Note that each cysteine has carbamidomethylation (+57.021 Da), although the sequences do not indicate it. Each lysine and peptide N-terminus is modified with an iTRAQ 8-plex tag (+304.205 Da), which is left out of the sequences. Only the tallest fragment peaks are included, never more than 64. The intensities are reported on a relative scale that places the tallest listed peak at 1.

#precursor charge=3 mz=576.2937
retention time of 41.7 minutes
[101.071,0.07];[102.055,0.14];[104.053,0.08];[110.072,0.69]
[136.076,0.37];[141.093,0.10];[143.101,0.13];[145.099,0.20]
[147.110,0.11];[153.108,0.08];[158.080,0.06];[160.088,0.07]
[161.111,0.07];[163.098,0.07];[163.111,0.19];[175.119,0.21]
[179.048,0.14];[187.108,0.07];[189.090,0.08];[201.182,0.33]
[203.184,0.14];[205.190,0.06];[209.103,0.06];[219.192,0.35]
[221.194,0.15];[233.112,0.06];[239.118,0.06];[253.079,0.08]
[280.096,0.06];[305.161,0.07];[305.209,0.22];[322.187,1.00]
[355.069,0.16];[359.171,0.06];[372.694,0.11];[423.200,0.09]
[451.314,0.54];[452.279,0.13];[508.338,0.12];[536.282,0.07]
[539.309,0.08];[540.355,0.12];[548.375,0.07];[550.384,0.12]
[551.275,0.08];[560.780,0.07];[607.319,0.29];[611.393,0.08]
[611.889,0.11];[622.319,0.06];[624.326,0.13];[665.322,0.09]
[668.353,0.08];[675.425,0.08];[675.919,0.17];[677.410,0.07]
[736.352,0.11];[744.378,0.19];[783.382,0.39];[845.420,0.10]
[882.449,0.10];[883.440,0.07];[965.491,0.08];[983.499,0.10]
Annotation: 175.12 -> y1 | 322.19 -> y2 | 536.28 -> y4 | 607.32 -> y5 | 744.38 -> y6 | 372.69 -> y6^2+ | 845.42 -> y7 | 452.28 -> b1 | 539.31 -> b2 | 668.35 -> b3 | 783.38 -> b4 | 882.45 -> b5 | 983.50 -> b6 | 560.78 -> b7^2+ | 305.16 -> y2-17 | 965.49 -> b6-18 | 423.20 -> internal HAVD | 102.06 -> E immonium | 110.07 -> H immonium
Best match: FSEDVTHAVDFR
ID confidence: very strong
Mods: only the fixed ones; Formula: C70[13C]7H115N20[15N]O24; Precursor error: -2.1 ppm; Bond coverage: 10 of 11; Protein: NACHT domain-containing protein (C7M84_023526, A0A423U3L0); Location: 981-992; Residues whose order the peaks leave open: V9-D10

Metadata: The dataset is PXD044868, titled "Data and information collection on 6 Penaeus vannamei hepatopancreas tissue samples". Species of origin: Penaeus vannamei. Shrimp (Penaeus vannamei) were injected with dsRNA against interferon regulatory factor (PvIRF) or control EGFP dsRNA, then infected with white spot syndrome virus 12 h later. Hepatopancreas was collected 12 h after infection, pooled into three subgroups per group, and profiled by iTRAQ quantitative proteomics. Sample conditions: material: hepatopancreas; treatment: white spot syndrome virus infection; time: 12 h post infection. The peptides result from digestion with trypsin. Acquisition instrument: Q Exactive HF.